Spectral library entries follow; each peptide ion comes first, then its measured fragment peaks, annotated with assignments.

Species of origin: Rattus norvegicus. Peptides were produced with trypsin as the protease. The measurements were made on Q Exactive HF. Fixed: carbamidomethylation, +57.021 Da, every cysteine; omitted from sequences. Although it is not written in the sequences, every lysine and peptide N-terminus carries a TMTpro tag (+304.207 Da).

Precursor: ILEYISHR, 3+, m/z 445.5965
110.071 149 H immonium
116.070 18
119.049 26
120.081 41
136.076 993 Y immonium
156.593 34 y2^2+
158.092 50 y1-NH3
175.119 360 y1
195.076 17
195.655 53
197.103 32 int(SH-CO)
200.109 48 y3^2+
208.072 21
212.103 21
213.087 26
215.139 25 int(LE-CO)
225.098 125 int(SH)
230.170 28
243.134 26 int(LE)
247.108 24
249.160 81
252.146 43
265.118 30
295.151 72 y2-NH3
304.230 17
305.214 186 tag ion
312.178 103 y2
320.167 17
322.240 27
323.225 19
338.178 61 y5^2+
359.027 19
381.200 21 y3-H2O
382.183 130 y3-NH3
388.292 32
390.304 271 a1
399.210 887 y3
404.283 24
417.295 43
418.298 999 b1
428.740 18
451.320 126
494.283 26 y4-H2O
495.266 44 y4-NH3
503.387 38 a2
512.294 597 y4
530.376 20
531.382 598 b2
535.323 22
564.404 44
632.430 108 a3
636.369 26
658.330 46 y5-NH3
659.422 31
660.425 885 b3
675.357 501 y5
679.431 31
777.483 22
786.388 133 y6-H2O
795.494 80 a4
804.399 242 y6
823.488 202 b4
903.508 20
917.484 55 y7
Chance of being right: 99%